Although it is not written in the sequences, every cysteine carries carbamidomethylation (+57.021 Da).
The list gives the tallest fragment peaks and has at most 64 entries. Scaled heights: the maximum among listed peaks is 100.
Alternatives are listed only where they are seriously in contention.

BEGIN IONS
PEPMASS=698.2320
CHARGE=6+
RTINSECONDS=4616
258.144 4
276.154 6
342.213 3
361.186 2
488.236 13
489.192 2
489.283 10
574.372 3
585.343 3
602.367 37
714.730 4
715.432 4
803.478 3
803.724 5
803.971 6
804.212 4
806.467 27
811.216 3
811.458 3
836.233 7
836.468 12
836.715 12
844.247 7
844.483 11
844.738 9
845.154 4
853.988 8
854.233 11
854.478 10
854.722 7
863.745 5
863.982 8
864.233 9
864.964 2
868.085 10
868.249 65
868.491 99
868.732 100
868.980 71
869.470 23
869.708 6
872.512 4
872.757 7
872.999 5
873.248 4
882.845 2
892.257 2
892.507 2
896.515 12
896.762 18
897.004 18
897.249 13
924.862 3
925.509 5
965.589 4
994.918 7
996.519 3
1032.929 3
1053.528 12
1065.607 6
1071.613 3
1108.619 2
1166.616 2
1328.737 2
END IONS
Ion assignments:
276.154 y2+ +EK
488.236 y4+ +PD
811.458 y7+ +IPL
1328.737 y11+
806.467 y21+++
342.213 b3+ +KNV
489.283 b4+ +F
602.367 b5+ +I
258.144 y2-H2O+
925.509 y16-NH3++
585.343 b5-NH3+
574.372 a5+
Top candidate: KNVFIIGATNRPDIIDPAILRPGRLDQLIYIPLPDEK [60%]
Measured neutral mass: 4183.348 Da

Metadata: The sample was prepared from Mus musculus. The sample: material: tibialis anterior muscle (pooled); extract: diGly (K-ε-GG) ubiquitin remnant peptide enrichment. Cleaved with trypsin. Note that the data were acquired on Orbitrap Fusion Lumos with HCD fragmentation.